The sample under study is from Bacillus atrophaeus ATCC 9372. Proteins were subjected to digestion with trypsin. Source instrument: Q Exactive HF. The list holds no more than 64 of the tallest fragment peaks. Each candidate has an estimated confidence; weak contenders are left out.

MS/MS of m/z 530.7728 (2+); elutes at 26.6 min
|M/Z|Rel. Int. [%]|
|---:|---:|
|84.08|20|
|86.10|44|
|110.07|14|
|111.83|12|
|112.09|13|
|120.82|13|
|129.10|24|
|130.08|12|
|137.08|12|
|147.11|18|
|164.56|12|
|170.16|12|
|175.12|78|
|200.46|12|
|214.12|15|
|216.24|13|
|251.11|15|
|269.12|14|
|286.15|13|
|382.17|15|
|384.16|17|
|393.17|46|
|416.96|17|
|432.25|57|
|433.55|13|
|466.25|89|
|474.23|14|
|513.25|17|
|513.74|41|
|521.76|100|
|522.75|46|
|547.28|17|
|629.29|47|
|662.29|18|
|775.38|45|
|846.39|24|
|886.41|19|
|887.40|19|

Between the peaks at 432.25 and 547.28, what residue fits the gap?
The spacing comes out at 115.03. That corresponds to aspartate (D), residue mass 115.03.

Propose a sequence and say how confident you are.
ERLDDVSAR (98%)

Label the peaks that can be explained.
521.76 (precursor-H2O²⁺) | 466.25 (y8²⁺) | 175.12 (y1) | 432.25 (y4) | 629.29 (b5) | 86.10 (Imm-L/I) | 886.41 (b8) | 547.28 (y5) | 269.12 (b2-NH3) | 286.15 (b2) | 112.09 (Imm-R-NH3)

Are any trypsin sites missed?
Missed cleavages: 1; C-terminal to R2.